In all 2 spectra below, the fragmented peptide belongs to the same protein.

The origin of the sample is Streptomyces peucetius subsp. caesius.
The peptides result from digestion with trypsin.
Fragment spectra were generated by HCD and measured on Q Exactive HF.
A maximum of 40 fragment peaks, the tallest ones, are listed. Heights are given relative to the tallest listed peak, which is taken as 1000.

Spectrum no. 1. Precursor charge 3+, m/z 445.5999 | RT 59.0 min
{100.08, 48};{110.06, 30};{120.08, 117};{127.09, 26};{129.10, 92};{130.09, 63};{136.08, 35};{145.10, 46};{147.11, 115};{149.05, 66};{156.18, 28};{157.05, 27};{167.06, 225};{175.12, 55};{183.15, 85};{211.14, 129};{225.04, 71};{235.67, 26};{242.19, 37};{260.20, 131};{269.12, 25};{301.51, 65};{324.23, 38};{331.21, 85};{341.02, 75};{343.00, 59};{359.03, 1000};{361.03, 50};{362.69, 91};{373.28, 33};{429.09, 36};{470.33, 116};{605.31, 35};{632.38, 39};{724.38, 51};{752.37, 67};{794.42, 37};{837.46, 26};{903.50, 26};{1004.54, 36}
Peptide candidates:
1) ATERFFLPLLK: very strong, 99%
Fragment matches: 260.20 y2, 120.08 imm(F), 470.33 y4, 147.11 y1, 129.10 y1-H2O, 752.37 b6, 130.09 y1-NH3, 724.38 a6, 145.10 a2, 632.38 y10++, 324.23 LPL internal, 242.19 y2-H2O, 605.31 b5, 373.28 y3, 235.67 y4++

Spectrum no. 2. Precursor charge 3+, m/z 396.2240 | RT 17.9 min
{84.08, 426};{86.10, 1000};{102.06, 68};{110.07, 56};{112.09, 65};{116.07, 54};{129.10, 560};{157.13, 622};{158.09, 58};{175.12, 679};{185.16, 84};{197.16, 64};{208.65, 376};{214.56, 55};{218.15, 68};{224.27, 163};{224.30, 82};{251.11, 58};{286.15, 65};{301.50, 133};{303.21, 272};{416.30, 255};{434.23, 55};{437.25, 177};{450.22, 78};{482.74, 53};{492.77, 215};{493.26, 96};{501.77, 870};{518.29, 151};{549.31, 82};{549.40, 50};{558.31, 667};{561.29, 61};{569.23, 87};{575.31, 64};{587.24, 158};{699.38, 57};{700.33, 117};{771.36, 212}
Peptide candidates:
1) ALEREGDLKR: very strong, 99%
Fragment matches: 86.10 imm(L/I), 501.77 y8++, 175.12 y1, 558.31 y9++, 157.13 a2, 84.08 imm(K-NH3), 208.65 y3++, 303.21 y2, 416.30 y3, 492.77 y8-H2O++, 771.36 b7, 437.25 y7++, 493.26 y8-NH3++, 549.31 y9-H2O++, 102.06 imm(E), 286.15 ER internal, 112.09 imm(R-NH3), 158.09 y1-NH3, 699.38 y6-H2O

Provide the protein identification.
Menaquinone biosynthesis decarboxylase (OGH68_21035, A0ABY6IAH6).

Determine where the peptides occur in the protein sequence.
ALEREGDLKR (12-21), ATERFFLPLLK (327-337).

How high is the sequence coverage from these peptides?
4% coverage, from 21 of 483 residues.